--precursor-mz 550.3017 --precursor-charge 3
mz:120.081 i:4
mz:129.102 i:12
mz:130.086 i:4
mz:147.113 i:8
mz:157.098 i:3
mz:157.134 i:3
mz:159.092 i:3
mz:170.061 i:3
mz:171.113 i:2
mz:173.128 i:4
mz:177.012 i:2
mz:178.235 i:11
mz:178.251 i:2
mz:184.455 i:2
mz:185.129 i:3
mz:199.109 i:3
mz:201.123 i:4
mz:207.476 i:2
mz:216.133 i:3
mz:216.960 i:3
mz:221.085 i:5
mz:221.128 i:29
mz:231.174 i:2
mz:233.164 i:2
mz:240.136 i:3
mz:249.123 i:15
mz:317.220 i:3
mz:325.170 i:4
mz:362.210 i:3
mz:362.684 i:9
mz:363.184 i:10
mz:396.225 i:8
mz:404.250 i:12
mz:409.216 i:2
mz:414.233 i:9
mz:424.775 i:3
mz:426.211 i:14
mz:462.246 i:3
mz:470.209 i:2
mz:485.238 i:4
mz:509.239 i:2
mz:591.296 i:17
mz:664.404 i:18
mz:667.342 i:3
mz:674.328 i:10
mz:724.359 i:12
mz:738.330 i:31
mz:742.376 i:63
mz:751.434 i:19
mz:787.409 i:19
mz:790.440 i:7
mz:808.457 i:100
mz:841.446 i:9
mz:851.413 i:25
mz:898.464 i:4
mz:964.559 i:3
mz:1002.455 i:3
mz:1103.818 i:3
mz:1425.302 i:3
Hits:
1) KSPTPSSGVGSLFSGLK (very strong)
Modifications: none
Formula: C73H121N19O24
Theoretical neutral mass: 1647.8832 Da
Precursor mass error: +0.1 ppm
Intensity explained: 59%
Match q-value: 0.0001
Organism: Trichoplusia ni
Observed mass: 1647.883 Da
Assignments: 808.457 y8+ | 742.376 b8+ | 751.434 y7+ | 664.404 y6+ | 404.250 y4+ | 724.359 b8-H2O+ | 129.102 y1-H2O+ | 363.184 b8-NH3++ | 841.446 b9+ | 362.684 b8-H2O++ | 414.233 b4+ | 396.225 b4-H2O+ | 147.113 y1+ | 790.440 y8-H2O+ | 173.128 internal-SL-CO | 898.464 b10+ | 485.238 internal-PSSGVG | 201.123 internal-SL | 130.086 y1-NH3+ | 120.081 immonium F | 964.559 y10+ | 157.098 b3++ | 216.133 b2+ | 667.342 b7-H2O+ | 317.220 y3+ | 199.109 b2-NH3+ | 171.113 internal-GL

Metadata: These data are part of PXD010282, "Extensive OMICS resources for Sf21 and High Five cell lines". Species listed for the study: Spodoptera frugiperda and Trichoplusia ni. Experimental condition: strain: High Five; material: cells; extract: tryptic peptides, high pH reversed-phase prefractionated; method: MaxQuant Andromeda peak list, HCD FTMS. Cleavage enzyme: trypsin. Fragments with a clear isotope pattern were recalculated as singly charged ions.